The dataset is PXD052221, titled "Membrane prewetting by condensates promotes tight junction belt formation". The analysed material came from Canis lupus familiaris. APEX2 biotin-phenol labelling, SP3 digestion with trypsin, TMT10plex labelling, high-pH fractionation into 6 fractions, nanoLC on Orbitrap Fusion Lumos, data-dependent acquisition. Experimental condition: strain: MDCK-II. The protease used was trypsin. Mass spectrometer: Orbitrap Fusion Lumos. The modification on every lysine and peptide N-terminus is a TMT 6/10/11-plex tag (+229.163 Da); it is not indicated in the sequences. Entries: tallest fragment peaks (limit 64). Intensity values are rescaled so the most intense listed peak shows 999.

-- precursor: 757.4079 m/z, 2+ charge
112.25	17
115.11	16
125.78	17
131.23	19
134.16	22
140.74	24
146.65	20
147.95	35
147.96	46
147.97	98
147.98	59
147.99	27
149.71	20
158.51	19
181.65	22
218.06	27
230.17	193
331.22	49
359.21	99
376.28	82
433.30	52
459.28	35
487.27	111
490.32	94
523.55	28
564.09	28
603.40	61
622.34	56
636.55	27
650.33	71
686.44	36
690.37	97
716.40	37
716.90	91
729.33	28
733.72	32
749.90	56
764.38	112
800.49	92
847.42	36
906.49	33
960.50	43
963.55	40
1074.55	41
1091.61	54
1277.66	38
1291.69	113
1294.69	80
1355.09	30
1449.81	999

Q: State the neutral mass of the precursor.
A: It is 1512.801 Da, since (m/z − 1.00728) × 2 gives that value.

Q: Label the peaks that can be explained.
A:
230.17,intact tag
331.22,a1
359.21,b1
376.28,y1
433.30,y2
459.28,a2
487.27,b2
490.32,y3
603.40,y4
622.34,a3
650.33,b3
686.44,y5-CH4SO
764.38,b4
800.49,y6-CH4SO
847.42,b5-CH4SO
960.50,b6-CH4SO
963.55,y7-CH4SO
1091.61,y8-CH4SO

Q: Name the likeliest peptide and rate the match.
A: EQYNM[Oxidation]LGGK
Match confidence: 99%
Lower-ranked matches: none found

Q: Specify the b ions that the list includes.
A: b1, b2, b3 and b4.